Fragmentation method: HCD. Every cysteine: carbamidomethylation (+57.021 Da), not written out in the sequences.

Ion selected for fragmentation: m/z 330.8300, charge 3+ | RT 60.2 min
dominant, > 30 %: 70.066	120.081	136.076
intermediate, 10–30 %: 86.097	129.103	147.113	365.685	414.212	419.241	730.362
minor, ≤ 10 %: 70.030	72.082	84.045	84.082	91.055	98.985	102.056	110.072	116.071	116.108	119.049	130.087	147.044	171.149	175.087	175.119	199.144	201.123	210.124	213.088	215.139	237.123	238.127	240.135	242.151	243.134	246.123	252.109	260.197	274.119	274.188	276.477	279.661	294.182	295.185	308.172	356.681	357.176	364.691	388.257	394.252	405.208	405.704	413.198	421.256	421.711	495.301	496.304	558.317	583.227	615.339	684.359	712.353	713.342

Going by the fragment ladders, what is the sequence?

The neutral mass of the precursor (m/z 330.8300, 3+) is 989.468 Da.

Reading from the C-terminal end, the y series starts at water plus a proton (19.018):
y1 175.119: +156.101 = R
y2 274.188: +99.069 = V
y3 421.256: +147.068 = F
y4 558.317: +137.061 = H
y5 615.339: +57.022 = G
y6 730.362: +115.023 = tentatively D
Last y ion to whole peptide (MH+): 260.11 = perhaps L/I + M(+15.99), or P + Y (order unknown)

Partial sequence: {260.11}{115.023}GHFVR.

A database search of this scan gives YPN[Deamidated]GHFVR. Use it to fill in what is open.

- YP: calculated 260.116, observed 260.11
- N[Deamidated]: calculated 115.027, observed 115.023
Peptide mass: 989.472 Da (calculated).

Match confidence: 0.90
Matched peaks: y1 = 175.119, y2 = 274.188, y3 = 421.256, y4 = 558.317, y4(2+) = 279.661, y5 = 615.339, y5(2+) = 308.172, y6 = 730.362, y6(2+) = 365.685, y7(2+) = 414.212, y7(3+) = 276.477, y6-17 = 713.342, y6-17(2+) = 357.176, int. PN[Deamidated] = 213.088, imm. P = 70.066, imm. V = 72.082, imm. H = 110.072, imm. F = 120.081, imm. Y = 136.076